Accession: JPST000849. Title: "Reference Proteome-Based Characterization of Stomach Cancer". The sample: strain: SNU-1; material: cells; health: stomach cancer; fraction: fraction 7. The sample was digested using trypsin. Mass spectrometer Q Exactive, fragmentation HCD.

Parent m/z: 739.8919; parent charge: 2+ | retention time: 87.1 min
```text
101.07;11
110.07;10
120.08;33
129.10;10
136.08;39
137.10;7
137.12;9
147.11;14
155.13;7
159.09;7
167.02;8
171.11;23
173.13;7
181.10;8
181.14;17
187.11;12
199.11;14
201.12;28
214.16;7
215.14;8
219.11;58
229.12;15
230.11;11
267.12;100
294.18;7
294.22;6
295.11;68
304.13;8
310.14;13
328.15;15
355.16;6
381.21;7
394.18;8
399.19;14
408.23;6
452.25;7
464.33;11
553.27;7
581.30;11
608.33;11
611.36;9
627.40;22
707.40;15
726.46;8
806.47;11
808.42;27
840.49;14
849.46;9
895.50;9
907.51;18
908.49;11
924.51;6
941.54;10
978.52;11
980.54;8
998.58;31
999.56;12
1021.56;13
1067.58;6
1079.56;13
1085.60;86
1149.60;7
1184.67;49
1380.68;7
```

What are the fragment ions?
136.08: Y immonium, 171.11: int(GI), 181.14: y1, 187.11: int(VS), 267.12: a2, 294.22: y2, 295.11: b2, 394.18: b3, 464.33: y4, 627.40: y5, 726.46: y6, 840.49: y7, 924.51: y8-NH3, 941.54: y8, 998.58: y9, 1067.58: y10-H2O, 1085.60: y10, 1184.67: y11

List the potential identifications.
1. YMVSGTNVYGILR(+6.02) (secure, 99%)

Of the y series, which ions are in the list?
y1, y2, y4, y5, y6, y7, y8, y9, y10 and y11.

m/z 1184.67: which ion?
The peak at m/z 1184.67 is assigned to y11, which represents the last 11 residues (VSGTNVYGILR), charge 1+.

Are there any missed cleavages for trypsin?
No, none.